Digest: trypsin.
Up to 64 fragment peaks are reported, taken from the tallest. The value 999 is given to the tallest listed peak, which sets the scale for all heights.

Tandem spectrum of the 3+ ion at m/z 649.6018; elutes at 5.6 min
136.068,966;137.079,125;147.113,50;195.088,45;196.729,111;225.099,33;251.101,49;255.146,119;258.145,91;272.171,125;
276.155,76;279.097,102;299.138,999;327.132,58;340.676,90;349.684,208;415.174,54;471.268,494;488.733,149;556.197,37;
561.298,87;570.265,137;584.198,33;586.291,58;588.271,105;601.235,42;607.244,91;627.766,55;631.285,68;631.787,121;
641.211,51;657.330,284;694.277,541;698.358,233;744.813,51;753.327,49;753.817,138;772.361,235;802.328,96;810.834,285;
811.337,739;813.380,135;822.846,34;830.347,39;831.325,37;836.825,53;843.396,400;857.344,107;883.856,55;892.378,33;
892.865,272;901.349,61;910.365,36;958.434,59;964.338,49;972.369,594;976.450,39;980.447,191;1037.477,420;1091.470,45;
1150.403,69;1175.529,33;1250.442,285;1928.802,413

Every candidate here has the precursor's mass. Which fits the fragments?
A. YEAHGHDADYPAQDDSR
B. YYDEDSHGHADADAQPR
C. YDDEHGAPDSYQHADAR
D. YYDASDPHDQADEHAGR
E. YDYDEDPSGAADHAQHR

Option: B; peptide: YYDEDSHGHADADAQPR. Matched b and y ions by option: 1 for A, 13 for B, 3 for C, 4 for D and 4 for E.

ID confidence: very strong, 99%
Peak annotations: y2-17 255.146 | y2 272.171 | a2 299.138 | b2 327.132 | y4 471.268 | y5 586.291 | y12^2 631.285 | y6 657.330 | y14-17^2 744.813 | y14^2 753.327 | y7 772.361 | y15-17^2 802.328 | y15^2 810.834 | y8 843.396 | y16-17^2 883.856 | y16^2 892.378 | y9 980.447 | y10 1037.477